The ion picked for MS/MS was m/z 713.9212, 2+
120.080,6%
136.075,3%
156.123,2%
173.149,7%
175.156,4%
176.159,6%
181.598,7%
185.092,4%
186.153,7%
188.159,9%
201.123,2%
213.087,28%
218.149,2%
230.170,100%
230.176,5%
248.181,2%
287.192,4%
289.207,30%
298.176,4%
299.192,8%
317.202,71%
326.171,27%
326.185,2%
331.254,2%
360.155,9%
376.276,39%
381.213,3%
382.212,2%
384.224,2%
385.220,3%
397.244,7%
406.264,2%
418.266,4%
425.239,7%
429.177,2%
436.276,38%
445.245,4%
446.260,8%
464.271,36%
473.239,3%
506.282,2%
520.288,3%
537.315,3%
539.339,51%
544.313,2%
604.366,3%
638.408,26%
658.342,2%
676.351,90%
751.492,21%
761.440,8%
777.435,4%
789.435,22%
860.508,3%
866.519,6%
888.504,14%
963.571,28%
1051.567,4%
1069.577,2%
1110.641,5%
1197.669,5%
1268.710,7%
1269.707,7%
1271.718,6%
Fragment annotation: 376.276 y(1)+; 539.339 y(2)+; 638.408 y(3)+; 751.492 y(4)+; 866.519 y(5)+; 963.571 y(6)+; 1110.641 y(7)+; 317.202 b(1)+; 464.271 b(2)+; 676.351 b(4)+; 789.435 b(5)+; 888.504 b(6)+; 1051.567 b(7)+; 446.260 b(2)-H2O+; 658.342 b(4)-H2O+; 289.207 a(1)+; 436.276 a(2)+; 761.440 a(5)+; 860.508 a(6)+; 185.092 PD-CO internal; 213.087 PD internal; 326.171 PDI internal; 360.155 FPD internal; 425.239 PDIV internal; 473.239 FPDI internal; 120.080 immonium F; 136.075 immonium Y; 230.170 tag ion
ID: (+229.16)-SFPDIVYK(+229.16)
Confidence in the match: 0.99
Lower-ranked matches: none found
Molecular formula: C63[13C]8H109N11[15N]2O17
Precursor error: +0.4 ppm
Share of listed intensity explained: 83%
Backbone bonds with an ion: 7 of 7
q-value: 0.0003
Protein: Dihydropyrimidinase-related protein 5 (Dpysl5, Q9JHU0)
Protein's organism: Rattus norvegicus
Precursor neutral mass: 1425.828 Da
Residues whose order the peaks leave open: none

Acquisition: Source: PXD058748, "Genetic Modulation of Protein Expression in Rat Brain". Organism(s): Rattus norvegicus. Sample conditions: material: whole brain. Peptides were produced with trypsin as the protease. Instrument: Orbitrap Fusion (fragmentation by HCD).